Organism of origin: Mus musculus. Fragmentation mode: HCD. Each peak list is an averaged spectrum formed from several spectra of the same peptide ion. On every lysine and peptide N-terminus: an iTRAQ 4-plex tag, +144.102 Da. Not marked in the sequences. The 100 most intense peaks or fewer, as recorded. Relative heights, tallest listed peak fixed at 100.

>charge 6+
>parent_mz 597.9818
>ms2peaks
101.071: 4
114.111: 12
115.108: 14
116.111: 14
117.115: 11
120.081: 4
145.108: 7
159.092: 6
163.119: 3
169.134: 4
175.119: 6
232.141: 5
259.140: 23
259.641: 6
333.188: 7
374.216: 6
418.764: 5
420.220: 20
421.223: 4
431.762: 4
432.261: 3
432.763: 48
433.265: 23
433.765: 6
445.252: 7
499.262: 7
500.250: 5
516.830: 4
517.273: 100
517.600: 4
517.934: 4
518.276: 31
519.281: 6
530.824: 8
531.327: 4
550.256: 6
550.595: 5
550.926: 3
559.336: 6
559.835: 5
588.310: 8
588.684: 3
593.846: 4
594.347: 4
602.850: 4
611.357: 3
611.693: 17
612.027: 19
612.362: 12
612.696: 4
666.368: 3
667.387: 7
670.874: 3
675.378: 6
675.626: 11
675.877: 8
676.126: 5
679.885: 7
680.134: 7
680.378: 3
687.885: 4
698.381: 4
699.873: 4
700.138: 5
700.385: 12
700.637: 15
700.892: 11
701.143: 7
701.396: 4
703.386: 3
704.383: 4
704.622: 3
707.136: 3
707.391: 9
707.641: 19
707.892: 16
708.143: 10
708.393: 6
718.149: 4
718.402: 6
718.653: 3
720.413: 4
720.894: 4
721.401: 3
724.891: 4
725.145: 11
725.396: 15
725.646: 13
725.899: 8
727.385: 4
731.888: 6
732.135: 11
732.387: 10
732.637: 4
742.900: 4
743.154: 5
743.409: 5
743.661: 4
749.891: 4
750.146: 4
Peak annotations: y1+ +R = 175.119, y3+ +TG = 333.188, y4+ +S = 420.220, y5+ +P = 517.273, y5++ = 259.140, y6+ +A = 588.310, b1+ +S = 232.141, b3+ +AA = 374.216, b4+ +A = 445.252, b6++ +FK = 432.763, b8++ +PV = 530.824, b9++ +G = 559.336, b10++ +S = 602.850, b14+++ = 588.684, y5-H2O+ = 499.262, y5-NH3+ = 500.250, b10-H2O++ = 593.846, b12-H2O++ = 687.885, immonium Q = 101.071, immonium F = 120.081, immonium W = 159.092, cleaved tag = 145.108, reporter ion = 114.111, reporter ion = 115.108, reporter ion = 116.111, reporter ion = 117.115, y5++ M+1 = 259.641, y4+ M+1 = 421.223, b6++ M+1 = 433.265, b6++ M+2 = 433.765, y5+ M+1 = 518.276, y5+ M+2 = 519.281, b8++ M+1 = 531.327, b9++ M+1 = 559.835, b10-H2O++ M+1 = 594.347
Best hit: SAAAFKPVGSTSVKS[Phospho]PSWQRPNQAAPSTGR, possible; else SAAAFKPVGS[Phospho]TSVKSPSWQRPNQAAPSTGR, unlikely; else SAAAFKPVGSTSVKSPS[Phospho]WQRPNQAAPSTGR, unlikely; else SAAAFKPVGSTS[Phospho]VKSPSWQRPNQAAPSTGR, unlikely
The peaks do not settle the modification site.
Protein: PDZ and LIM domain protein 5 (Pdlim5, Q8CI51)